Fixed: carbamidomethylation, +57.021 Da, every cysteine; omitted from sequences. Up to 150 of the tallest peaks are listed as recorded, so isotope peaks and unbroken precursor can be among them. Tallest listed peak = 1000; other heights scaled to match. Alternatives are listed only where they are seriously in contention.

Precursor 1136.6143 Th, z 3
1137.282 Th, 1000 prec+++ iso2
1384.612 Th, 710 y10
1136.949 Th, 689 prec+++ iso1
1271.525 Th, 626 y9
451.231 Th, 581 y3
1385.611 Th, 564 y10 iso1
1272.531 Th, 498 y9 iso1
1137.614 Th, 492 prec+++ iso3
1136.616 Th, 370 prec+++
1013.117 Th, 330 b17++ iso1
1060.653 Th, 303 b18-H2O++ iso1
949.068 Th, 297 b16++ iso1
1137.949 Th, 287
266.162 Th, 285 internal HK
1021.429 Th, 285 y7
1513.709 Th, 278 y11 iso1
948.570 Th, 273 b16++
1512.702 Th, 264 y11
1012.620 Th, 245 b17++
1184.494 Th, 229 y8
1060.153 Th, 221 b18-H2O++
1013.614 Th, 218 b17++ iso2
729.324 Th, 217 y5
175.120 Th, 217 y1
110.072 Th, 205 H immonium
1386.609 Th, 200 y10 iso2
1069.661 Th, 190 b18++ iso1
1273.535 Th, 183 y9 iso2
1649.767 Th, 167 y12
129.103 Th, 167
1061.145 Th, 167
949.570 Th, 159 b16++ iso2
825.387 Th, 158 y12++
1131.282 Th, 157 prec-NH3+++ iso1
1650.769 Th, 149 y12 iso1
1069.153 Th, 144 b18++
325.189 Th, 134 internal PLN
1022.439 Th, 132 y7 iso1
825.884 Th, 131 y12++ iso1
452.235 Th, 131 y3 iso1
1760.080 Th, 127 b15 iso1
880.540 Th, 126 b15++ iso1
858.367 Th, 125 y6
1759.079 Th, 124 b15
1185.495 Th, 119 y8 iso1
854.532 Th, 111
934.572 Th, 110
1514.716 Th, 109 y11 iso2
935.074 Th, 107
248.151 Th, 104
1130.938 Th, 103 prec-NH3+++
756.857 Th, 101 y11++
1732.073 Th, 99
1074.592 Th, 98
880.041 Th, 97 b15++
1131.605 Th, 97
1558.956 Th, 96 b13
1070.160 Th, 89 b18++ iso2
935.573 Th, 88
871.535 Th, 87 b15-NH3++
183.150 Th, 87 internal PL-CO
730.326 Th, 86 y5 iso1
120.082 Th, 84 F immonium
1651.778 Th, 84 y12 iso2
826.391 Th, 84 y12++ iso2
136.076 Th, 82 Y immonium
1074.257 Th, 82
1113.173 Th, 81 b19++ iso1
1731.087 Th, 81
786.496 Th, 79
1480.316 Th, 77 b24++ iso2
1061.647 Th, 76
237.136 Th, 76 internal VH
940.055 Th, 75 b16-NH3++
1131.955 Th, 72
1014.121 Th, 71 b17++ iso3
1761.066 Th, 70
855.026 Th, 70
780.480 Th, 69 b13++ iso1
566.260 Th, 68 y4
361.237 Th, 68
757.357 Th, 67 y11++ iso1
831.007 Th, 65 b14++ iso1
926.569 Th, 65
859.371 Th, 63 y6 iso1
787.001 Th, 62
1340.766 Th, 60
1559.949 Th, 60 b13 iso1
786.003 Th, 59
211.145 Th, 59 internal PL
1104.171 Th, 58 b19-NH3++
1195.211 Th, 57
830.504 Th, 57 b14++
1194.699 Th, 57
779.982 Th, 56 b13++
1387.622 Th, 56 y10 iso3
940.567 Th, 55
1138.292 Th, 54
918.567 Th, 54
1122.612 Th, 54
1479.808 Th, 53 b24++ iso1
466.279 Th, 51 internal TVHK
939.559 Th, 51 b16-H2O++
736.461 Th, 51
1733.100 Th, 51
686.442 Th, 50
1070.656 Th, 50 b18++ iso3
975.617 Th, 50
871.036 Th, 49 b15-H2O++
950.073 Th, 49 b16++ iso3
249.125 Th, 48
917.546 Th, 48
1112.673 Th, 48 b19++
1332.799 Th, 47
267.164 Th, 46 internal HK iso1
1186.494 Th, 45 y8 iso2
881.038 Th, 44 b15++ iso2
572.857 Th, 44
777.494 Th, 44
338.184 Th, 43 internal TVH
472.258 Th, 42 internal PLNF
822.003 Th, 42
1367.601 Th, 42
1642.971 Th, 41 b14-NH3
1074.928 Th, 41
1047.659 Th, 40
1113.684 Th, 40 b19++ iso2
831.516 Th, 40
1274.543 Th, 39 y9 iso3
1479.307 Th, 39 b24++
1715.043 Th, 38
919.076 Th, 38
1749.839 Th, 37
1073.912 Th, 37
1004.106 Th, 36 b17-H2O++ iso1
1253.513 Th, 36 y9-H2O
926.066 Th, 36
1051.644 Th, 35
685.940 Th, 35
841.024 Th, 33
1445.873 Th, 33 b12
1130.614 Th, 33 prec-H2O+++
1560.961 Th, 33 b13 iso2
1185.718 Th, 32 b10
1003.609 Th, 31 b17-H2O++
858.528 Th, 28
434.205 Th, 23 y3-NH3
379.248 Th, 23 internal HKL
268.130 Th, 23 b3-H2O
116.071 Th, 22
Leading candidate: TSPLNFKKRLFLLTVHKLSYYEYDFER [0.99]
PTMs: none | Elemental formula: C162H243N39O42 | Monoisotopic mass: 3406.8078 Da | Error: +3.9 ppm | Explained intensity: 81% | Bond coverage: 15 of 26 | Observed mass: 3406.821 Da | Order taken from the database: T1-L10, F11-L12, F25-E26

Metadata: Biological source: Homo sapiens. The protein sample was treated with trypsin for digestion. Fragment ions were generated by HCD.